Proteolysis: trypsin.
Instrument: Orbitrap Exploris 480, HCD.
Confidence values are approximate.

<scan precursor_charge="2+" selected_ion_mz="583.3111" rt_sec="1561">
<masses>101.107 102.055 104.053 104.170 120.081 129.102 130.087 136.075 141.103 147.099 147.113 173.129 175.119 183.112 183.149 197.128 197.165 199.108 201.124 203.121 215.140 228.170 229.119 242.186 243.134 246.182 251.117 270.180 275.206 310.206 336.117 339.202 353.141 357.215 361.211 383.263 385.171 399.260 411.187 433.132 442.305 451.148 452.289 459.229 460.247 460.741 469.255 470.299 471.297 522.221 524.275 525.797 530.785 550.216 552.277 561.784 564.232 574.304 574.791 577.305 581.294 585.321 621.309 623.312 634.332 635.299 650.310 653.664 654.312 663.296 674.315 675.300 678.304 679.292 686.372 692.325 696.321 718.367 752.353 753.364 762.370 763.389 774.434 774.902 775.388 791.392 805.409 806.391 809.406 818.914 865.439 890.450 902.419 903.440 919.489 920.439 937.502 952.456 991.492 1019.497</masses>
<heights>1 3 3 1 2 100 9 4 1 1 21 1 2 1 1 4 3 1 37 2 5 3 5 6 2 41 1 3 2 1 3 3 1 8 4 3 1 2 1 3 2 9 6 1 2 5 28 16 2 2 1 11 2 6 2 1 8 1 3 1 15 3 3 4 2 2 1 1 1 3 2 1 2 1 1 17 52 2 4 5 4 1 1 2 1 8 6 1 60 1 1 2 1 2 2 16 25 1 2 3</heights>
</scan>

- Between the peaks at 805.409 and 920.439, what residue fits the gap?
  Delta = 115.030; match: aspartate (D) (residue mass 115.027).

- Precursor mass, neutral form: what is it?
  From (m/z − 1.00728) × 2 we get 1164.608 Da.

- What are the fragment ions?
  147.113 -> y1 +K | 246.182 -> y2 +V | 361.211 -> y3 +D | 524.275 -> y4 +Y | 581.294 -> y5 +G | 696.321 -> y6 +N(deam) | 809.406 -> y7 +L | 937.502 -> y8 +K | 469.255 -> y8(2+) | 525.797 -> y9(2+) +I | 229.119 -> b2 +DI | 357.215 -> b3 +K | 470.299 -> b4 +L | 585.321 -> b5 +N(deam) | 805.409 -> b7 +GY | 920.439 -> b8 +D | 129.102 -> y1-18 | 130.087 -> y1-17 | 228.170 -> y2-18 | 678.304 -> y6-18 | 679.292 -> y6-17 | 791.392 -> y7-18 | 919.489 -> y8-18 | 460.247 -> y8-18(2+) | 460.741 -> y8-17(2+) | 339.202 -> b3-18 | 452.289 -> b4-18 | 902.419 -> b8-18 | 201.124 -> a2 | 442.305 -> a4 | 574.304 -> precursor-18(2+) | 574.791 -> precursor-17(2+) | 242.186 -> int. IK | 336.117 -> int. N(deam)GY | 451.148 -> int. N(deam)GYD | 101.107 -> K immonium | 136.075 -> Y immonium

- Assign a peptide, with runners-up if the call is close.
  DIKLN(deam)GYDVK
Confidence: 99%
Lower-ranked matches: -

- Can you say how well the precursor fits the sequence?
  The expected m/z is 583.3086, making the error +4.3 ppm.

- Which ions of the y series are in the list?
  y1, y2, y3, y4, y5, y6, y7, y8 and y9.

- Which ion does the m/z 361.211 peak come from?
  The m/z 361.211 peak is y3, meaning the last 3 residues (DVK), charge 1+.

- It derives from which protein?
  Pyruvate synthase subunit PorC (porC, Q6LX45, Methanococcus maripaludis), residues 100 to 109.